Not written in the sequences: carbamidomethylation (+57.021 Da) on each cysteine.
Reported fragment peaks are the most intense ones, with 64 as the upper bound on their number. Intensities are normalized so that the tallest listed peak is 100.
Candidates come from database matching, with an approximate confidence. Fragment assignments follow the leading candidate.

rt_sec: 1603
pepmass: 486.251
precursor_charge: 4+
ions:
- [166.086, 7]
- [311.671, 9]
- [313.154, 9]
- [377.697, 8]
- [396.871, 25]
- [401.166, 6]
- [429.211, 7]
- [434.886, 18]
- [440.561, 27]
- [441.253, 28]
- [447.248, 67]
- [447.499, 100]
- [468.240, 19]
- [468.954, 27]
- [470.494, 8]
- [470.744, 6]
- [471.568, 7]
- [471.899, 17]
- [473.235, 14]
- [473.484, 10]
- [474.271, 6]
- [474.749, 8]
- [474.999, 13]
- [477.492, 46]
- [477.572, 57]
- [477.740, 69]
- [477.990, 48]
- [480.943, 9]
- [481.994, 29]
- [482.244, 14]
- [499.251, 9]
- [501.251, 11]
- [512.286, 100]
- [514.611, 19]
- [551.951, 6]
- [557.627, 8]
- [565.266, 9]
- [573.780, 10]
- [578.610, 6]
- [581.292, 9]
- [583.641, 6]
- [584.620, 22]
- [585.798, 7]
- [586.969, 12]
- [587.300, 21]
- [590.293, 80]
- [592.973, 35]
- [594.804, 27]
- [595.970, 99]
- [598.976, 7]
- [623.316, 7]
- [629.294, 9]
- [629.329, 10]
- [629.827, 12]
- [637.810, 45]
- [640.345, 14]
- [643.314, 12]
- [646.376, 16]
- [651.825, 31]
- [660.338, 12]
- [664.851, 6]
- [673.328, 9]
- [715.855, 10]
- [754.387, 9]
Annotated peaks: y1 166.086; y2 313.154; y3 441.253; y4 512.286; y5 640.345; y6 754.387; y6(2+) 377.697; y9(2+) 565.266; y10(2+) 643.314; y10(3+) 429.211; y12(3+) 514.611; y13(3+) 557.627; y14(3+) 595.970; b4 401.166; b10(2+) 594.804; b10(3+) 396.871; b11(2+) 651.825; b11(3+) 434.886; b12(2+) 715.855; b12(3+) 477.572; b13(3+) 501.251; b15(3+) 592.973; y5-NH3 623.316; b10-H2O(2+) 585.798; p-NH3(4+) 481.994; p-NH3(4+) iso1 482.244
Top candidate: GVDEKKRYPDNQAKFF
Est. probability: 0.99
Could also be: none found
Modifications: none | Chemical formula: C88H132N24O26 | Monoisotopic mass: 1940.9745 Da | Backbone bonds with an ion: 11 of 15 | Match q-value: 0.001 | From protein: Photosystem I reaction center subunit VI, chloroplastic (PSAH, P13352) | Taxon: Chlamydomonas reinhardtii | Measured neutral mass: 1940.975 Da

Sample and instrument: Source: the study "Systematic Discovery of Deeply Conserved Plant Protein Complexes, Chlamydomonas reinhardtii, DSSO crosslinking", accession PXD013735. The biological material was derived from Chlamydomonas reinhardtii. Conditions of this sample: run type: fraction series; strain: UTEX 90; material: whole-cell native extract; treatment: DSSO crosslinking (0.5 mM, 1 hour); extract: size exclusion chromatography fraction of native extract; fraction: SEC fraction 14. Digestion enzyme: chymotrypsin. Spectra were recorded on Orbitrap Fusion Lumos using CID fragmentation.